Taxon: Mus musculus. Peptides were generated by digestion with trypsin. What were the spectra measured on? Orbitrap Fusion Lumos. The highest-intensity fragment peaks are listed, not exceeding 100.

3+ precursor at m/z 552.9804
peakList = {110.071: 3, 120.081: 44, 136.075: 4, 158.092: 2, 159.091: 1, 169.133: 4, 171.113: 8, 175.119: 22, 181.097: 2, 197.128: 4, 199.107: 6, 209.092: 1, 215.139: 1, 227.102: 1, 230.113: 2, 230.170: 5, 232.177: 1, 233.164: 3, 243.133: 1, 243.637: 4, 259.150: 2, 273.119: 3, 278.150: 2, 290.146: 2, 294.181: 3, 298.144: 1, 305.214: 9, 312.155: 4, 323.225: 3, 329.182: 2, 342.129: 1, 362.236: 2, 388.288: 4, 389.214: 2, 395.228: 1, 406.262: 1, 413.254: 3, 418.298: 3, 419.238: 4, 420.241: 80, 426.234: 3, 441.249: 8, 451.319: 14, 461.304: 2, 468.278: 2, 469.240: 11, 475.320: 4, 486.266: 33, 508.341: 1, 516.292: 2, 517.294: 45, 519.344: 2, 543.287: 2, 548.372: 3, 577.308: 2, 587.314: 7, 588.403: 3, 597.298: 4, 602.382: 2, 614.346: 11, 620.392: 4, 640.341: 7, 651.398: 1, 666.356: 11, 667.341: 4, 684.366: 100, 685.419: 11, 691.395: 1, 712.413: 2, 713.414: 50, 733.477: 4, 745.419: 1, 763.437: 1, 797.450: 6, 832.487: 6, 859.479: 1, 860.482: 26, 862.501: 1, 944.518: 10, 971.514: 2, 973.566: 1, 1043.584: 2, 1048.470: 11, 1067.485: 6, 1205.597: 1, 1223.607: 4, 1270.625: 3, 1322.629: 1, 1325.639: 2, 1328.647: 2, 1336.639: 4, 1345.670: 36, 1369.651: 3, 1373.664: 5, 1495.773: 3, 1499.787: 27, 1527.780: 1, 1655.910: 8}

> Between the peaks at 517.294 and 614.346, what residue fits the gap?
Measured gap 97.052 versus residue mass 97.053: a match to proline (P).

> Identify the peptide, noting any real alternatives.
1. (tmtpro)-DPPVFIPTPVDR (prob. 0.99)

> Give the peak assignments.
175.12 (y1+) | 290.15 (y2+) | 389.21 (y3+) | 486.27 (y4+) | 243.64 (y4++) | 587.31 (y5+) | 684.37 (y6+) | 797.45 (y7+) | 944.52 (y8+) | 1043.58 (y9+) | 420.24 (b1+) | 517.29 (b2+) | 614.35 (b3+) | 713.41 (b4+) | 860.48 (b5+) | 973.57 (b6+) | 158.09 (y1-NH3+) | 273.12 (y2-NH3+) | 469.24 (y4-NH3+) | 666.36 (y6-H2O+) | 667.34 (y6-NH3+) | 685.42 (a4+) | 832.49 (a5+) | 169.13 (internal-PV-CO) | 171.11 (internal-PT-CO) | 181.10 (internal-PT-H2O) | 197.13 (internal-PV) | 199.11 (internal-PT) | 294.18 (internal-PPV) | 312.16 (internal-PVD) | 395.23 (internal-PTPV) | 441.25 (internal-PPVF) | 120.08 (immonium F) | 305.21 (intact tag)

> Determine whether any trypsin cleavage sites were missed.
No missed cleavages.

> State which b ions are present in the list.
b1, b2, b3, b4, b5 and b6.

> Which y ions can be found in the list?
y1, y2, y3, y4, y5, y6, y7, y8 and y9.